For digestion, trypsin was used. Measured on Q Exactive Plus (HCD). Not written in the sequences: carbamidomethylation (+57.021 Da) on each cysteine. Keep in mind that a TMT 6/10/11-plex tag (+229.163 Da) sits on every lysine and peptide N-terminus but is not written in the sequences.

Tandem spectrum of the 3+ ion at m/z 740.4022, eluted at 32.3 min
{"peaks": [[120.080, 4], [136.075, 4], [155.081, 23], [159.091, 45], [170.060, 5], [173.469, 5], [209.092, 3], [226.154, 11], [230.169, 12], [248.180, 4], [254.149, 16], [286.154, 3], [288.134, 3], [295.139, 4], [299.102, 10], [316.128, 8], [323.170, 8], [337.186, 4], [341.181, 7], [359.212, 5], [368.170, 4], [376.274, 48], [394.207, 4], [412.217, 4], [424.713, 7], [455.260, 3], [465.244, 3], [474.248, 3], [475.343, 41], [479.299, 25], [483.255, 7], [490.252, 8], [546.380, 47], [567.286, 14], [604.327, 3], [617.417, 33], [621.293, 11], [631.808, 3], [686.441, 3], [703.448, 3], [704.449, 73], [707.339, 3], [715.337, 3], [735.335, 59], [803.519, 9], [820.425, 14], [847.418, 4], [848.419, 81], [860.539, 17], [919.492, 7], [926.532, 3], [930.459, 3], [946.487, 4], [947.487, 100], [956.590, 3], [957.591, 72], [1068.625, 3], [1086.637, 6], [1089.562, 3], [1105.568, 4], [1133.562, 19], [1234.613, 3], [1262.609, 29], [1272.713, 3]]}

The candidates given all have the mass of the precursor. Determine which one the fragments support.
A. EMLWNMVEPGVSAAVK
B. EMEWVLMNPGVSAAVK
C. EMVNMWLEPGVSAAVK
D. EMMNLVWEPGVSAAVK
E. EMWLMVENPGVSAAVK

D, that is, EMMNLVWEPGVSAAVK.

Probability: 99%
Fragment ions: 376.274 (y1+) | 475.343 (y2+) | 546.380 (y3+) | 617.417 (y4+) | 704.449 (y5+) | 803.519 (y6+) | 860.539 (y7+) | 957.591 (y8+) | 479.299 (y8++) | 1086.637 (y9+) | 1272.713 (y10+) | 359.212 (b1+) | 490.252 (b2+) | 621.293 (b3+) | 735.335 (b4+) | 848.419 (b5+) | 947.487 (b6+) | 1133.562 (b7+) | 1262.609 (b8+) | 686.441 (y5-H2O+) | 1068.625 (y9-H2O+) | 930.459 (b6-NH3+) | 707.339 (a4+) | 820.425 (a5+) | 919.492 (a6+) | 1105.568 (a7+) | 1234.613 (a8+) | 155.081 (PG internal) | 254.149 (PGV internal) | 286.154 (VW internal) | 288.134 (WE-CO internal) | 316.128 (WE internal) | 341.181 (PGVS internal) | 412.217 (PGVSA internal) | 483.255 (PGVSAA internal) | 159.091 (imm. W) | 230.169 (intact tag)